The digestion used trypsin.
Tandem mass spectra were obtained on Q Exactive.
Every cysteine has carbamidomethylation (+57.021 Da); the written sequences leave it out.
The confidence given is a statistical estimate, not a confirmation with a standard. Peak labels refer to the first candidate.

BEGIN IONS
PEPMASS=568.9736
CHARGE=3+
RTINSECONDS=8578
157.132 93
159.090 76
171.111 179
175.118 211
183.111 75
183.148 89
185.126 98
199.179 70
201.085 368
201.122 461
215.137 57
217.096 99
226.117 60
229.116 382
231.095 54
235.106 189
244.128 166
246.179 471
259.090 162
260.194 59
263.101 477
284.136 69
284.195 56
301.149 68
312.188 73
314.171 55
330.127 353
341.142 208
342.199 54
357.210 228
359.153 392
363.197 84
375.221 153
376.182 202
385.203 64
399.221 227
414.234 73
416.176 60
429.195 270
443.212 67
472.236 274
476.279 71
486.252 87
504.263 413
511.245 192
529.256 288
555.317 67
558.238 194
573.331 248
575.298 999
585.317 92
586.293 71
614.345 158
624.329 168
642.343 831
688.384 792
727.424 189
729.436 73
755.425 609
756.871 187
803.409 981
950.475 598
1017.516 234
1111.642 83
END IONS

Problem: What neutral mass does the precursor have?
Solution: Computed: 1703.899 Da. Method: (m/z − 1.00728) × 3.

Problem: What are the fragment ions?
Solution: 246.18 is y2 | 375.22 is y3 | 504.26 is y4 | 575.30 is y5 | 688.38 is y6 | 803.41 is y7 | 950.48 is y8 | 244.13 is b2 | 359.15 is b3 | 472.24 is b4 | 585.32 is b5 | 642.34 is b6 | 755.43 is b7 | 1017.52 is b9 | 357.21 is y3-H2O | 486.25 is y4-H2O | 226.12 is b2-H2O | 341.14 is b3-H2O | 624.33 is b6-H2O | 614.35 is a6 | 727.42 is a7 | 157.13 is internal LA-CO | 171.11 is internal LG | 185.13 is internal LA | 201.09 is internal AE | 201.12 is internal DI-CO | 229.12 is internal DI | 231.10 is internal EE-CO | 235.11 is internal FD-CO | 259.09 is internal EE | 263.10 is internal FD | 284.20 is internal ILG | 314.17 is internal LAE | 330.13 is internal AEE | 342.20 is internal DIL | 376.18 is internal IFD | 399.22 is internal DILG | 429.20 is internal DLAE | 443.21 is internal LAEE

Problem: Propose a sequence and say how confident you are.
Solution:
1) DKDILGIFDLAEEVK (confidence 99%)